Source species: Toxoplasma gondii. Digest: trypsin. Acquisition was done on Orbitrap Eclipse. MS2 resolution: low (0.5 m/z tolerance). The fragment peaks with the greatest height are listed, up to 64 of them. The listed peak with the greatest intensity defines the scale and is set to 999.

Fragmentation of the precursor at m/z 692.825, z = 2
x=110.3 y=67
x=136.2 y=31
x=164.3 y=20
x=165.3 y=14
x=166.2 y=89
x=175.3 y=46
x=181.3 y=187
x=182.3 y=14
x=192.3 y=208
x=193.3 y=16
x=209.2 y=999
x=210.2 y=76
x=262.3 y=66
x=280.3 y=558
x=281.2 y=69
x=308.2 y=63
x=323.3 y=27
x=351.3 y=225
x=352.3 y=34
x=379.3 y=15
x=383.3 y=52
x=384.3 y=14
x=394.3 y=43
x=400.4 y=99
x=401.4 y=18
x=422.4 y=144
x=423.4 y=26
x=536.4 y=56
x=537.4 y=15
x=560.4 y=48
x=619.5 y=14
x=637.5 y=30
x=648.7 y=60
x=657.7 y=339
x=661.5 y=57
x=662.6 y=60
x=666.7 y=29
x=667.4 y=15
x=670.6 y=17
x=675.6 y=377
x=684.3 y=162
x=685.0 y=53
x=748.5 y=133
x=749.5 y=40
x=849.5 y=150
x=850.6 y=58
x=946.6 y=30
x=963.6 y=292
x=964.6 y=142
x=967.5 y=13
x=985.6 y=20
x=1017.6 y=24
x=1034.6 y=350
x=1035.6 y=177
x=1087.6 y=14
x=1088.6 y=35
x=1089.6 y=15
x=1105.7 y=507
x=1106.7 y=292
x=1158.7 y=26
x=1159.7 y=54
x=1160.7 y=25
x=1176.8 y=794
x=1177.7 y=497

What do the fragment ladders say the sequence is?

The precursor has m/z 692.825 and charge 2+, which gives a neutral mass of 1383.635 Da.

y series (read from the C-terminus; start 19.018, water plus a proton):
y1 175.3: +156.3 = R
y3 400.4: +225.1 = possibly K/Q + P
y4 560.4: +160.0 = C(+57.02)
y5 661.5: +101.1 = T
y6 748.5: +87.0 = S
y7 849.5: +101.0 = T
y8 963.6: +114.1 = N
y9 1034.6: +71.0 = A
y10 1105.7: +71.1 = A
y11 1176.8: +71.1 = A
Gap from the last y ion to MH+: 207.8 = possibly A + H

Beginning at a proton (1.007), read the b ions from the N-terminus:
b2 209.2: +208.2 = possibly A + H
b3 280.3: +71.1 = A
b4 351.3: +71.0 = A
b5 422.4: +71.1 = A
b6 536.4: +114.0 = N
b7 637.5: +101.1 = T
b(n) 985.6: +348.1 = a gap that this step does not resolve
From the final b ion to the full peptide (MH+, water subtracted): 381.0 = a gap that this step does not resolve

Putting the steps together: {208.2}AAANTSTC[+57.0215]{225.1}R. This is not a full sequence.

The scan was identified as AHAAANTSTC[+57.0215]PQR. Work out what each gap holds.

208.2 = AH (calculated 208.096)
225.1 = PQ (calculated 225.111)
Calculated mass 1383.631 Da; observed 1383.635 Da.

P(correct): 0.99
Peaks accounted for: imm. H = 110.3, y(1) = 175.3, a(2) = 181.3, b(2) = 209.2, b(3)-H2O = 262.3, b(3) = 280.3, a(4) = 323.3, b(4) = 351.3, b(4) M+1 = 352.3, y(3)-NH3 = 383.3, y(3)-NH3 M+1 = 384.3, a(5) = 394.3, y(3) = 400.4, y(3) M+1 = 401.4, b(5) = 422.4, b(5) M+1 = 423.4, b(6) = 536.4, b(6) M+1 = 537.4, y(4) = 560.4, b(7)-H2O = 619.5, b(7) = 637.5, y(12)²⁺ = 657.7, y(5) = 661.5, precursor-H2O²⁺ = 684.3, y(6) = 748.5, y(6) M+1 = 749.5, y(7) = 849.5, y(7) M+1 = 850.6, y(8)-NH3 = 946.6, y(8) = 963.6, y(8) M+1 = 964.6, b(10)-H2O = 967.5, b(10) = 985.6, y(9)-NH3 = 1017.6, y(9) = 1034.6, y(9) M+1 = 1035.6, y(10)-H2O = 1087.6, y(10)-NH3 = 1088.6, y(10)-NH3 M+1 = 1089.6, y(10) = 1105.7, y(10) M+1 = 1106.7, y(11)-H2O = 1158.7, y(11)-NH3 = 1159.7, y(11)-NH3 M+1 = 1160.7, y(11) = 1176.8, y(11) M+1 = 1177.7